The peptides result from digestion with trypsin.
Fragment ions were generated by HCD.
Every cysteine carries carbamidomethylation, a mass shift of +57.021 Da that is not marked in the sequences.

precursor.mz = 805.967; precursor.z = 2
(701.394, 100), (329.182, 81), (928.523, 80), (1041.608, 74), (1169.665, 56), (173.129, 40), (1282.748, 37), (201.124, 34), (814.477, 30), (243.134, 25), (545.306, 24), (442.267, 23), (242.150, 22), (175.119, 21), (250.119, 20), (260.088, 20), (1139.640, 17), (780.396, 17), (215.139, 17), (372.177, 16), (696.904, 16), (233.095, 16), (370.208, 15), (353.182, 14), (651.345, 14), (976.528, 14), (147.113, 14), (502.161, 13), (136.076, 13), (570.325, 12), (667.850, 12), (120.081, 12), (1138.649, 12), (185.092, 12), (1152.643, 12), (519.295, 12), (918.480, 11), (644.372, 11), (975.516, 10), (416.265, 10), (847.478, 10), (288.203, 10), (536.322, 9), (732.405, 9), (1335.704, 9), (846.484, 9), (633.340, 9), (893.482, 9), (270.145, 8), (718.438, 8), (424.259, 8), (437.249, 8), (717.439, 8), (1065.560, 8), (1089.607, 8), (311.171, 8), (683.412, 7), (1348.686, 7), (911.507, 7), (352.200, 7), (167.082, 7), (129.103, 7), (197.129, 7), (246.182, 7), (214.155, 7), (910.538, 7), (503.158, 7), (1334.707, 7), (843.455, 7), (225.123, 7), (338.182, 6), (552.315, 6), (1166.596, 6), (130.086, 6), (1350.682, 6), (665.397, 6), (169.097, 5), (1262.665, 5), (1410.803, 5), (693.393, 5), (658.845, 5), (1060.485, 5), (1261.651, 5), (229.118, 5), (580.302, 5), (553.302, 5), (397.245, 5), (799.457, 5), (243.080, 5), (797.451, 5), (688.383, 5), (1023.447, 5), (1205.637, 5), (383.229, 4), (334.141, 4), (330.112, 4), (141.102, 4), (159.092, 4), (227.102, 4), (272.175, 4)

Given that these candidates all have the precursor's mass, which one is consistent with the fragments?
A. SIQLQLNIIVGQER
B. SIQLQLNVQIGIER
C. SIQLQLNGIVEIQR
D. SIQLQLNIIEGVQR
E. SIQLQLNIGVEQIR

E, that is, SIQLQLNIGVEQIR. Count the b and y ions that match: 15 for A, 13 for B, 16 for C, 16 for D and 19 for E.

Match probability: 99%
Assignments: 173.129 a2; 175.119 y1; 201.124 b2; 214.155 int. IQ-CO; 229.118 int. VE; 242.150 int. IQ; 288.203 y2; 311.171 b3-H2O; 329.182 b3; 370.208 int. QLQ; 416.265 y3; 424.259 b4-H2O; 442.267 b4; 545.306 y4; 552.315 b5-H2O; 553.302 b5-NH3; 570.325 b5; 644.372 y5; 665.397 b6-H2O; 683.412 b6; 696.904 y12-H2O++; 701.394 y6; 797.451 b7; 814.477 y7; 910.538 b8; 928.523 y8; 1041.608 y9; 1152.643 y10-NH3; 1169.665 y10; 1282.748 y11; 1410.803 y12